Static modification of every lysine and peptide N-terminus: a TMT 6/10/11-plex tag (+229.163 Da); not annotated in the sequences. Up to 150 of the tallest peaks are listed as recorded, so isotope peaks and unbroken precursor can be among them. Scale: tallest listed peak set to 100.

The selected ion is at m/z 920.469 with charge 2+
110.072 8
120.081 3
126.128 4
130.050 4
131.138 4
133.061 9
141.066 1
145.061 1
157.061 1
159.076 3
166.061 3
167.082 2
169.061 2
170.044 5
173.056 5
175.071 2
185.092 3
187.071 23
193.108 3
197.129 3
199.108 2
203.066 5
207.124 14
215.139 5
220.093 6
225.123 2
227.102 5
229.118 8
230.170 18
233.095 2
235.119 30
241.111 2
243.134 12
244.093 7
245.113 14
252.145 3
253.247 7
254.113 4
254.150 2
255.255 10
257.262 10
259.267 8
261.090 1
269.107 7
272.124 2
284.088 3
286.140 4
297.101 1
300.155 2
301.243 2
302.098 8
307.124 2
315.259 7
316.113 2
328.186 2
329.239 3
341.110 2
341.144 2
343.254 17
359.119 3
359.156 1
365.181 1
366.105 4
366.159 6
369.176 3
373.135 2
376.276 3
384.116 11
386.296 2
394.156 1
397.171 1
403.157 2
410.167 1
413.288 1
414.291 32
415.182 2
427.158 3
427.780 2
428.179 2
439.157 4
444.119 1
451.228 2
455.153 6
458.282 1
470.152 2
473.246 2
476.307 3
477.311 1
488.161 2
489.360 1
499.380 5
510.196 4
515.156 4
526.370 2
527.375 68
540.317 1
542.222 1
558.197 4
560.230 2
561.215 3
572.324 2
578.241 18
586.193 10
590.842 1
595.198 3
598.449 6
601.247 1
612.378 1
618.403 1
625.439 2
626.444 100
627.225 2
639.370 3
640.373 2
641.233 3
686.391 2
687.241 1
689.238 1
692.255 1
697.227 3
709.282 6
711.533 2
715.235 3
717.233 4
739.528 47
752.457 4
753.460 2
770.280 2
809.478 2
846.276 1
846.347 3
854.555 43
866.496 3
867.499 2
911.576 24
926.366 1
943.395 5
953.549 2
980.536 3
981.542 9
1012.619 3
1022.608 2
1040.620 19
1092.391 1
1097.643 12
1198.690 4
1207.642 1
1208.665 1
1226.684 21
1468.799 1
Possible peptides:
- VFYLGGNPEIEFPE | 50%
Measured neutral mass: 1838.923 Da
Matched peaks: imm. F at 120.081, tag reporter at 126.128, y1-H2O at 130.050, tag reporter at 131.138, y2-H2O at 227.102, tag ion at 230.170, y2 at 245.113, a1 at 301.243, b1 at 329.239, b2 at 476.307, b2 13C at 477.311, b3 at 639.370, b3 13C at 640.373, b4 at 752.457, b4 13C at 753.460, b5 at 809.478, b6 at 866.496, b6 13C at 867.499, b7 at 980.536

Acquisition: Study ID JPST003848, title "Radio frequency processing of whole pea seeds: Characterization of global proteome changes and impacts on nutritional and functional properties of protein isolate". The sample under study is from Lathyrus oleraceus subsp. oleraceus. Recorded for this sample: material: seed protein isolate. Proteolysis was carried out with trypsin. Note that the instrument was Q Exactive.